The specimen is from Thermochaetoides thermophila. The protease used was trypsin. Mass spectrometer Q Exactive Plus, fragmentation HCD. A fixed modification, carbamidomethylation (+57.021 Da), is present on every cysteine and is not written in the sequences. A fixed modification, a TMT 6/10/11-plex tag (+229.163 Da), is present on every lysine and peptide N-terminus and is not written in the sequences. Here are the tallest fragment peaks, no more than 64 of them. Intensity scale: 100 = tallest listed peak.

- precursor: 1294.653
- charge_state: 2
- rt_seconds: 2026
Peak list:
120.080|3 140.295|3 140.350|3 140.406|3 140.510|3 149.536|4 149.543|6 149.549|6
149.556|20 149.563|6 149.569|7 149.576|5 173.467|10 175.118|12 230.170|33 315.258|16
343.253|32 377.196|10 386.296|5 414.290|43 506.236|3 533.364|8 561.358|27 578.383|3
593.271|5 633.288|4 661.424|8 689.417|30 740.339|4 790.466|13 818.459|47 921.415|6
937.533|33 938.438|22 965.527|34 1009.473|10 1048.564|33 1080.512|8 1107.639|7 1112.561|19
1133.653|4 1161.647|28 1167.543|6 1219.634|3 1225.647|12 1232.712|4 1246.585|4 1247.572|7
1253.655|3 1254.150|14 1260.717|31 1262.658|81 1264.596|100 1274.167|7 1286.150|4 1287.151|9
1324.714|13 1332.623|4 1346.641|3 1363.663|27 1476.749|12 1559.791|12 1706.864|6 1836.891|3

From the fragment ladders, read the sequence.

From precursor m/z 1294.653 and charge 2+, the neutral mass comes to 2587.291 Da.

y ions in order from the C-terminus, measured from water plus a proton (19.018):
y1 175.118: +156.100 = R
y3 377.196: +202.078 = perhaps A + M, or D + S, or T + T (order unknown)
y4 506.236: +129.040 = E
y5 593.271: +87.035 = S
y6 740.339: +147.068 = F
y8 938.438: +198.099 = perhaps P + T (order unknown)
y9 1009.473: +71.035 = A
y10 1080.512: +71.039 = A
y11 1167.543: +87.031 = S
y12 1264.596: +97.053 = P
y13 1363.663: +99.067 = V
y14 1476.749: +113.086 = L/I
MH+ - last y ion: 1111.55 = an unresolved gap

b series, N-terminal residue first, counted from a proton (1.007):
b1 343.253: +342.246 = L/I with the terminal +229.16
b2 414.290: +71.037 = A
b3 561.358: +147.068 = F
b4 689.417: +128.059 = Q
b5 818.459: +129.042 = E
b6 965.527: +147.068 = F
b7 1112.561: +147.034 = M(+15.99)
b8 1225.647: +113.086 = L/I
b9 1324.714: +99.067 = V

From these steps alone: LAFQEFM(+15.99)LVPSAA(198.099 Da)FSE(202.078 Da)R. Mass does not tell L from I, so L stands for either.

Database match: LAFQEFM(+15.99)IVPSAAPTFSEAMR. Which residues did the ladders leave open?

PT weighs 198.100, for the gap of 198.099.
AM weighs 202.078, for the gap of 202.078.
Its calculated mass is 2587.302 Da, and the precursor gives 2587.291.

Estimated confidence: 99%
Fragment matches: 175.118 y1, 377.196 y3, 506.236 y4, 593.271 y5, 740.339 y6, 938.438 y8, 1009.473 y9, 1080.512 y10, 1167.543 y11, 1264.596 y12, 1363.663 y13, 1476.749 y14, 343.253 b1, 414.290 b2, 561.358 b3, 689.417 b4, 818.459 b5, 965.527 b6, 1112.561 b7, 1225.647 b8, 1324.714 b9, 921.415 y8-17, 1246.585 y12-18, 1247.572 y12-17, 1346.641 y13-17, 1559.791 y15-64, 1706.864 y16-64, 1048.564 b7-64, 1161.647 b8-64, 1260.717 b9-64, 315.258 a1, 386.296 a2, 533.364 a3, 661.424 a4, 790.466 a5, 937.533 a6, 1262.658 parent-64(2+), 1286.150 parent-17(2+), 633.288 internal PTFSEA, 120.080 imm(F), 230.170 cleaved tag